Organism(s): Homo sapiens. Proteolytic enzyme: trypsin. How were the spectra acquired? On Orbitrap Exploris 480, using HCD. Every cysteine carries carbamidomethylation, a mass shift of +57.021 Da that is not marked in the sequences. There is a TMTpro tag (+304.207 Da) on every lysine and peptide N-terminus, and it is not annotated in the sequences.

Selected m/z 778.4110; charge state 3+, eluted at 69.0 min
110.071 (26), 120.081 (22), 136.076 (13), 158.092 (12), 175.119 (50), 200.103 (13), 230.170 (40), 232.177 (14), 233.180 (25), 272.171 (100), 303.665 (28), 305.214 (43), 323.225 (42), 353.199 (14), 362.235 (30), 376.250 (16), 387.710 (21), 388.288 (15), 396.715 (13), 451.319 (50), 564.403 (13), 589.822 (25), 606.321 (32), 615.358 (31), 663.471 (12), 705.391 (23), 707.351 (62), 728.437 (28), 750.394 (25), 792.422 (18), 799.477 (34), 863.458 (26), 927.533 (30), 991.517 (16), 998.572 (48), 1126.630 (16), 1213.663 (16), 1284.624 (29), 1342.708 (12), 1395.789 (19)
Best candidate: GPM[+15.9949]VSAQESQAQAILQQAR
Probability correct: 99%
Formula: C91[13C]7H166N28[15N]2O33S; Theoretical neutral mass: 2332.2130 Da; Mass error: -0.8 ppm; Bonds covered: 14 of 18; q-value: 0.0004; Protein match: Collagen alpha-1(V) chain (COL5A1, P20908); Protein positions: 536-554; Protein's organism: Homo sapiens; Observed mass: 2332.211 Da
Ion assignments: y1 = 175.12 | y5 = 615.36 | y6 = 728.44 | y7 = 799.48 | y8 = 927.53 | y9 = 998.57 | y10 = 1126.63 | y11 = 1213.66 | y12 = 1342.71 | b1 = 362.24 | b3 = 606.32 | b4 = 705.39 | b5 = 792.42 | b6 = 863.46 | b7 = 991.52 | y1-NH3 = 158.09 | cleaved tag = 305.21